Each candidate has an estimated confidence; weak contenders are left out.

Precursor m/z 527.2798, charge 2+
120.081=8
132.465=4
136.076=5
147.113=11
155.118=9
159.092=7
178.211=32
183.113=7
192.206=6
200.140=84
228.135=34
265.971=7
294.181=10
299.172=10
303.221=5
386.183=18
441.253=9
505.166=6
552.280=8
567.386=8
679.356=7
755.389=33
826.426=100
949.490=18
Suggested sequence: NLAWQFFK (confidence 0.98)
Elemental formula: C53H72N12O11
Monoisotopic mass: 1052.5444 Da
Backbone bonds with an ion: 5 of 7
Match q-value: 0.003
Source protein: Aminopeptidase (LOC113501529, A0A7E5WDK4)
Position in protein: 861-868
Taxon: Trichoplusia ni
Order not shown by the fragments: N1-L2, W4-Q5
Identified fragments: immonium F (120.081), y1 (147.113), immonium W (159.092), a2 (200.140), b2 (228.135), y2 (294.181), b3 (299.172), int(AWQ) (386.183), y3 (441.253), y4-NH3 (552.280), y5 (755.389), y6 (826.426)

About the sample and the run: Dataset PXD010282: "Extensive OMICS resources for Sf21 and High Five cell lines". The study's record names Spodoptera frugiperda and Trichoplusia ni. Conditions of this sample: strain: High Five; material: cells; extract: tryptic peptides, high pH reversed-phase prefractionated; method: MaxQuant Andromeda peak list, HCD FTMS. Proteolytic enzyme: trypsin. Fragment m/z values are singly charged equivalents where a charge could be assigned, and as recorded otherwise.